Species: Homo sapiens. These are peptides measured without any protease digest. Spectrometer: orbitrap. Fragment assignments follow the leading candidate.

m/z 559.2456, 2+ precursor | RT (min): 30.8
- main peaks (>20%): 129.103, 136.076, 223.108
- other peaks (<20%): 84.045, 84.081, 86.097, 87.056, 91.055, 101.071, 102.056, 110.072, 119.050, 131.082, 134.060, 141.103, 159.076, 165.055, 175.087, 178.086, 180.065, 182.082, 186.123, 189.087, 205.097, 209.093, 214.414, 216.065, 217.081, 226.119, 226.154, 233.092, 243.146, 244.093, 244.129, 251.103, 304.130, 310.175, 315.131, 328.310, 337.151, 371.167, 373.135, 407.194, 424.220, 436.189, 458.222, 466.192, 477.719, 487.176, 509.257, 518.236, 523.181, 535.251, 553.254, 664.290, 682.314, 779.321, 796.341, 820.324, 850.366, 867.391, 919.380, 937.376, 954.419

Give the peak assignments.
Imm-E-H2O	84.045
Imm-K-NH3	84.081
Imm-N	87.056
Imm-E	102.056
internal SA-CO	131.082
Imm-Y	136.076
internal SA	159.076
y1	182.082
a2	223.108
b2-H2O	233.092
internal NK	243.146
internal NE	244.093
b2	251.103
b3-H2O	304.130
y2	310.175
internal ANE	315.131
internal NEE	373.135
y3-NH3	407.194
y3	424.220
b4	436.189
y8^2	477.719
y4-H2O	535.251
y4	553.254
y5-H2O	664.290
y5	682.314
y6-NH3	779.321
y6	796.341
y7-NH3	850.366
y7	867.391
b8-NH3	919.380
y8-NH3	937.376
y8	954.419

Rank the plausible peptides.
* YSANEENKY (confident, 99%)